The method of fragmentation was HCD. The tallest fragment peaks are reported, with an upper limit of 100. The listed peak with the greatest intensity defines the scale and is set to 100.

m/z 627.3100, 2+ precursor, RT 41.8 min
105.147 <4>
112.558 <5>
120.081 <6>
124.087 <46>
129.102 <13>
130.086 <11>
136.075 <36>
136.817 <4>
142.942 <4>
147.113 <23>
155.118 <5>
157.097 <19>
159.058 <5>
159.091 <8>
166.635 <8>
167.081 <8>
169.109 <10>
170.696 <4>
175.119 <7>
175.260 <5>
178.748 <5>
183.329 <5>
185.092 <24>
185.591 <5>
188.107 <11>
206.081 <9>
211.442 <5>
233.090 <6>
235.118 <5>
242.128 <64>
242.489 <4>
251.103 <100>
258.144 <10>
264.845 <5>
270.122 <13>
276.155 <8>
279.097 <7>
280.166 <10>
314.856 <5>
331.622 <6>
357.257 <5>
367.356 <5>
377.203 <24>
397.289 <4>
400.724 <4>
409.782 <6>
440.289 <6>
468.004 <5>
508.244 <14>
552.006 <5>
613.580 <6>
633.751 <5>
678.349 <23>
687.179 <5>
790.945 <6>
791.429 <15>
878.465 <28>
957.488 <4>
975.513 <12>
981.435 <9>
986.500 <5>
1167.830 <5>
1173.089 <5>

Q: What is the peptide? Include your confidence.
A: DYPSLGLMTEK
Estimated confidence: 99%

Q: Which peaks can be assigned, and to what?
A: 147.113 = y1 +K, 276.155 = y2 +E, 377.203 = y3 +T, 508.244 = y4 +M, 678.349 = y6 +GL, 791.429 = y7 +L, 878.465 = y8 +S, 975.513 = y9 +P, 279.097 = b2 +DY, 129.102 = y1-H2O, 130.086 = y1-NH3, 258.144 = y2-H2O, 251.103 = a2, 157.097 = internal PS-CO, 167.081 = internal PS-H2O, 185.092 = internal PS, 136.075 = Y immonium

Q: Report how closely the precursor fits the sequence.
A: Using the theoretical m/z of 627.3077, one obtains an error of +3.6 ppm.